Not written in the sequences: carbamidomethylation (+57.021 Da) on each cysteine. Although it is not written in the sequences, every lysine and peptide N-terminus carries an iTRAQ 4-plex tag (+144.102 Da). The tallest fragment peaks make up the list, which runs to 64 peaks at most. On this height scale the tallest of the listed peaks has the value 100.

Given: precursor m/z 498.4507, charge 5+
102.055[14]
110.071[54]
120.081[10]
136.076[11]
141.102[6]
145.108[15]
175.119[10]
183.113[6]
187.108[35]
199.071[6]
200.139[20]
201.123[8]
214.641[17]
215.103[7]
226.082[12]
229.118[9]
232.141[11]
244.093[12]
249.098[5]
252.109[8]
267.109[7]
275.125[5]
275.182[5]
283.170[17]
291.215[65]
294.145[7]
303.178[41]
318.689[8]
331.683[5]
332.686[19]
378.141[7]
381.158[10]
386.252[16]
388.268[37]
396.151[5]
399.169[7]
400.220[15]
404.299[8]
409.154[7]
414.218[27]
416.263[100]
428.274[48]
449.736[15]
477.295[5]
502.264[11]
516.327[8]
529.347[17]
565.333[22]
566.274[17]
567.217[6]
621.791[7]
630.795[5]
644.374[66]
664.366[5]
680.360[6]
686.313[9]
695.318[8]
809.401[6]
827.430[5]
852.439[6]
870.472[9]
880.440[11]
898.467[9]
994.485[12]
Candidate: SALIDVENIEEHNAEDHHK
How sure: 0.99
Modified residues: only the fixed ones; Calculated mass: 2487.2234 Da; Error: -2.5 ppm; Matched intensity: 72%; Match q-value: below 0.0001; Organism: Mus musculus
Peaks accounted for: E immonium (102.055), H immonium (110.071), intact tag (145.108), int. DV-CO (187.108), int. ID-CO (201.123), y2(2+) (214.641), int. DV (215.103), int. EN-H2O (226.082), int. ID (229.118), b1 (232.141), int. EN (244.093), int. EH-H2O (249.098), int. HN (252.109), int. EH (267.109), int. HH (275.125), a2 (275.182), y3(2+) (283.170), y1 (291.215), b2 (303.178), int. EEH-H2O (378.141), a3 (388.268), int. EEH (396.151), b3 (416.263), y2 (428.274), b4 (529.347), y3 (565.333), y8(2+) (566.274), y9-H2O(2+) (621.791), y9(2+) (630.795), b5 (644.374), y4 (680.360), y10-H2O(2+) (686.313), y10(2+) (695.318), y5 (809.401), y6 (880.440), y7 (994.485)

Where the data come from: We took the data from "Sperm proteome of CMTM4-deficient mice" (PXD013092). Sample from Mus musculus. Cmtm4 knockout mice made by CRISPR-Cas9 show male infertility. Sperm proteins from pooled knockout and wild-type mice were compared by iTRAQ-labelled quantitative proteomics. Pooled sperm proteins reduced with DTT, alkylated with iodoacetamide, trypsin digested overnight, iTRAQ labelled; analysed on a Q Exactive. The sample: material: sperm; itraq mix: Cmtm4 knockout and wild type. Peptides were produced with trypsin as the protease. What were the spectra measured on? Q Exactive.